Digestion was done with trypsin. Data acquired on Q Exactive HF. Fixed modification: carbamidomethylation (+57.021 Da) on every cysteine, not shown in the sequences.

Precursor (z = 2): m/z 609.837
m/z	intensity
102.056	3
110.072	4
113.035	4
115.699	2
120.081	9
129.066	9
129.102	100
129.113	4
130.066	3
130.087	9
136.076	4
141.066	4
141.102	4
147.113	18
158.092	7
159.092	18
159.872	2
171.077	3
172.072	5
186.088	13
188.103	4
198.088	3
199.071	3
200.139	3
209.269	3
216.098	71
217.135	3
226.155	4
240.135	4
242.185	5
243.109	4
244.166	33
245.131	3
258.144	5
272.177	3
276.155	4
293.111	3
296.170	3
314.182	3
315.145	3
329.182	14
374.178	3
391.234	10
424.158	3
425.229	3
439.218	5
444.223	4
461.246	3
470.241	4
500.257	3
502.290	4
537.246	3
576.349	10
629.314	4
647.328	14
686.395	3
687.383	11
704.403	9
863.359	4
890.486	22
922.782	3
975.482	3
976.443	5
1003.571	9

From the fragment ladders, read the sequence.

Precursor m/z 609.837 at 2+ works out to 1217.659 Da neutral mass.

Reading from the C-terminal end, the y series starts at water plus a proton (19.018):
y1 147.113: +128.095 = K
y2 244.166: +97.053 = P
y3 391.234: +147.068 = F
y5 576.349: +185.115 = tentatively G + K, order unknown
y6 704.403: +128.054 = Q
y7 890.486: +186.083 = W
y8 1003.571: +113.085 = L/I
Gap between the last y ion and the whole peptide (MH+): 215.10 = tentatively N + T, or Q + S, order unknown

The b ladder begins at 1.007 (a proton) and is read from the N-terminus:
b2 216.098: +215.091 = tentatively N + T, or Q + S, order unknown
b3 329.182: +113.084 = L/I

Result: (215.091 Da)LWQ(185.115 Da)FPK, incomplete where a mass is shown. L is written for L/I.

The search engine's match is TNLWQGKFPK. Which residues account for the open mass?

TN weighs 215.091, for the gap of 215.091.
GK weighs 185.116, for the gap of 185.115.
The peptide's calculated mass is 1217.656 Da.

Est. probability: 0.99
Fragment assignments: y1 at 147.11, y2 at 244.17, y3 at 391.23, y5 at 576.35, y6 at 704.40, y7 at 890.49, y8 at 1003.57, y8++ at 502.29, b2 at 216.10, b3 at 329.18, y1-H2O at 129.10, y1-NH3 at 130.09, y2-H2O at 226.16, y6-NH3 at 687.38, b2-H2O at 198.09, b2-NH3 at 199.07, a2 at 188.10, int. QG-CO at 158.09, int. QG at 186.09, int. FP-CO at 217.14, int. FP at 245.13, int. QGK at 314.18, int. WQ at 315.15, imm. F at 120.08, imm. W at 159.09